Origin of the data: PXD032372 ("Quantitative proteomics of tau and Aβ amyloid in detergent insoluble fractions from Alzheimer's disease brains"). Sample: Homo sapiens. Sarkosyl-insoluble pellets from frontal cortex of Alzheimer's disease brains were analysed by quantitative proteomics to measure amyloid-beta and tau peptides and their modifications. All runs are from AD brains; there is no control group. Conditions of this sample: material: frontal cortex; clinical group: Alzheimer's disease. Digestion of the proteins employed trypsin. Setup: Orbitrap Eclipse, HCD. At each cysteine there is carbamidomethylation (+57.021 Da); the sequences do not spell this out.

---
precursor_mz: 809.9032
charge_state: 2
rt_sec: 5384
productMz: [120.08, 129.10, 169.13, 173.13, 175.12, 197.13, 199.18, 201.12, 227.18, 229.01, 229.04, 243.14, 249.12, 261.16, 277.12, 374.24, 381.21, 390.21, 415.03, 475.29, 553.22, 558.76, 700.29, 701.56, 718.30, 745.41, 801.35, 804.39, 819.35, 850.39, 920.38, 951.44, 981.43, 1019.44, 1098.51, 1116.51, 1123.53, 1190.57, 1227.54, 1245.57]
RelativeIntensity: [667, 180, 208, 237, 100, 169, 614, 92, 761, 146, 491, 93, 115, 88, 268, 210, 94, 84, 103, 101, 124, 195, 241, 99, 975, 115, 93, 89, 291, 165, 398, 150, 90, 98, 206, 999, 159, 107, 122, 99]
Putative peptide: LLFEPVTTPCGHTF
Confidence: 0.90
Other possibilities: -
Theoretical neutral mass: 1617.7861 Da | Precursor error: +3.5 ppm | Cleavages seen: 7 of 13 | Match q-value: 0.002 | Protein's organism: Homo sapiens | Measured neutral mass: 1617.792 Da | Peptide ends: one end was not made by the enzyme | Residues the ladder does not order: P9-F14
Explained peaks:
- immonium F, 120.08
- PV-CO internal, 169.13
- VT-CO internal, 173.13
- PV internal, 197.13
- a2, 199.18
- VT internal, 201.12
- b2, 227.18
- y2-H2O, 249.12
- LF internal, 261.16
- FE internal, 277.12
- b3, 374.24
- PCGHT internal, 553.22
- y10^2+, 558.76
- y6-H2O, 700.29
- y6, 718.30
- y7-H2O, 801.35
- y7, 819.35
- y8, 920.38
- y9, 1019.44
- y10-H2O, 1098.51
- y10, 1116.51
- y11-H2O, 1227.54
- y11, 1245.57